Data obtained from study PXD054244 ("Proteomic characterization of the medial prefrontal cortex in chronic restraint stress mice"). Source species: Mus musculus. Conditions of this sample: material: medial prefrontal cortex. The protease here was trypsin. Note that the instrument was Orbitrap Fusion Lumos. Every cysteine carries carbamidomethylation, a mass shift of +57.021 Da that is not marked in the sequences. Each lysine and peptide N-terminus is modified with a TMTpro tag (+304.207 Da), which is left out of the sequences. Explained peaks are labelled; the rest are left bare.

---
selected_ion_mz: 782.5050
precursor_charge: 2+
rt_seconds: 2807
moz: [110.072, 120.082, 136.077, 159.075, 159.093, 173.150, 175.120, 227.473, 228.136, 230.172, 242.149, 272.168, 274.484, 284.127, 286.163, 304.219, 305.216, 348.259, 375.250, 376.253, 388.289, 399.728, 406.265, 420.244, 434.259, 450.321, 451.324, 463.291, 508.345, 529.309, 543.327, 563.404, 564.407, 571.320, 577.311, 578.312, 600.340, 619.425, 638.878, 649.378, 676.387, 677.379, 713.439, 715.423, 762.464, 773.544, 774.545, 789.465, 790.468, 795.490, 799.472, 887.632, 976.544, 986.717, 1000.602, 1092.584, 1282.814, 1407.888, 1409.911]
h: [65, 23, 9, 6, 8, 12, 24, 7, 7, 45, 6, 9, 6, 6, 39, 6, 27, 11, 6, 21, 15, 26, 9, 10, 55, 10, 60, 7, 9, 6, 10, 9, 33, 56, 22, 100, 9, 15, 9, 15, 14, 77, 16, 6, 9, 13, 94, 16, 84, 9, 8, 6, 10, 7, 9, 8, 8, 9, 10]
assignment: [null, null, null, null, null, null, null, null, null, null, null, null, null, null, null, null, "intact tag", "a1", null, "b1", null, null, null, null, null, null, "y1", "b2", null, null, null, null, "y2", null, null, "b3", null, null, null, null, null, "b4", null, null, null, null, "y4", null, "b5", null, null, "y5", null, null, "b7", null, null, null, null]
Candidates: {"ASDVLPILK": "very high"}
Modifications: only the fixed ones | Theoretical neutral mass: 1562.9893 Da | Error: +3.9 ppm | Matched intensity: 43% | Bonds covered: 7 of 8 | Protein match: Kalirin (Kalrn, A2CG49) | Measured neutral mass: 1562.995 Da | Order not shown by the fragments: P6-I7